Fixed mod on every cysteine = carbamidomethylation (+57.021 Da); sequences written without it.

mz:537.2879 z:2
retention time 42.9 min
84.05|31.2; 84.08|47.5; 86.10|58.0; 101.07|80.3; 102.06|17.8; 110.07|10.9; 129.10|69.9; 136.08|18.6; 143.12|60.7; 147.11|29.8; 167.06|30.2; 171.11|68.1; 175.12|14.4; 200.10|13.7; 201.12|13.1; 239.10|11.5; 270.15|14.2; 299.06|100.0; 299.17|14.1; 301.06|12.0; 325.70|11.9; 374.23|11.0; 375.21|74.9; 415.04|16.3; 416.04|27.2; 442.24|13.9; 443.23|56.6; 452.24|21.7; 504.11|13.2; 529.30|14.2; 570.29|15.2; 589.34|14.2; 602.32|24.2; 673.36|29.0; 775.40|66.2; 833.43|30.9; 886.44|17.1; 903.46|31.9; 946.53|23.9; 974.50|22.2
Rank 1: VAQGETLPMK [99%]
Mods: none
Theoretical neutral mass: 1072.5587 Da
Precursor mass error: +2.4 ppm
Bonds covered: 6 of 9
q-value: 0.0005
Source protein: Uncharacterized protein (WBGene00104457, A0A8R1YJ15)
Fragment ions:
147.11 → y1
375.21 → y3
589.34 → y5
775.40 → y7
903.46 → y8
452.24 → y8++
974.50 → y9
171.11 → b2
299.17 → b3
129.10 → y1-H2O
886.44 → y8-NH3
443.23 → y8-H2O++
143.12 → a2
200.10 → AQ internal
84.05 → immonium E-H2O
84.08 → immonium K-NH3
86.10 → immonium L/I
101.07 → immonium Q
102.06 → immonium E

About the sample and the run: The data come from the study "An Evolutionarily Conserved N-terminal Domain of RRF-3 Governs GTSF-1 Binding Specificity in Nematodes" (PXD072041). Organisms in this study: Caenorhabditis briggsae and Pristionchus pacificus. Recorded for this sample: material: whole animals (gravid adults); genotype: wild type; treatment: IgG control (rabbit IgG); time: adult; extract: immunoprecipitation. The sample was digested using trypsin. Note that the data were acquired on Q Exactive Plus with HCD fragmentation.